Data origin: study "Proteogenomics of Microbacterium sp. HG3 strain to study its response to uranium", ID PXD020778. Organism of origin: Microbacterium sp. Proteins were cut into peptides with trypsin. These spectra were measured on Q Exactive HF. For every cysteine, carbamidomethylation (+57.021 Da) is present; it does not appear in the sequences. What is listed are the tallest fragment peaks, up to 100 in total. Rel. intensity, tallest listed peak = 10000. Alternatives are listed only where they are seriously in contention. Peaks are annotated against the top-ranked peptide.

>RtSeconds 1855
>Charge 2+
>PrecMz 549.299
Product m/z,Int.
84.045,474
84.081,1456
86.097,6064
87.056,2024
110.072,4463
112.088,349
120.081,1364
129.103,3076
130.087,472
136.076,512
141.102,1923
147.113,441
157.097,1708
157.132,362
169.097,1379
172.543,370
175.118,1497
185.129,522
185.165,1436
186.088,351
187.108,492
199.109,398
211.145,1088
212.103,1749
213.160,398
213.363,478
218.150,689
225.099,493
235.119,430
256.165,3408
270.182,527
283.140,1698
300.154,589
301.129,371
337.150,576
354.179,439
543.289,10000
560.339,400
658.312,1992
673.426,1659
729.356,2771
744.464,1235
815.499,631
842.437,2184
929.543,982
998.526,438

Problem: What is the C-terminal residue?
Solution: Arginine (R)

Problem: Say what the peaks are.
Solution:
mz,ion
86.097,immonium L/I
112.088,immonium R-17
129.103,a(2)
157.097,b(2)
157.132,int LA-28
175.118,y(1)
185.129,int LA
185.165,int VL-28
213.160,int VL
256.165,b(3)
270.182,int GVL
300.154,int LAD
543.289,y(5)
658.312,y(6)
729.356,y(7)
842.437,y(8)
998.526,y(10)

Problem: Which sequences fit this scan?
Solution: VGVLADPSSPR
Estimated confidence: secure
Other candidates: n/a
Looks chimeric with: APNAALTAAVAK (2+), giving y(1) 147.113, b(2) 169.097, y(2) 218.150, b(3) 283.140, b(4) 354.179, y(6) 560.339, y(7) 673.426, y(8) 744.464, y(9) 815.499, y(10) 929.543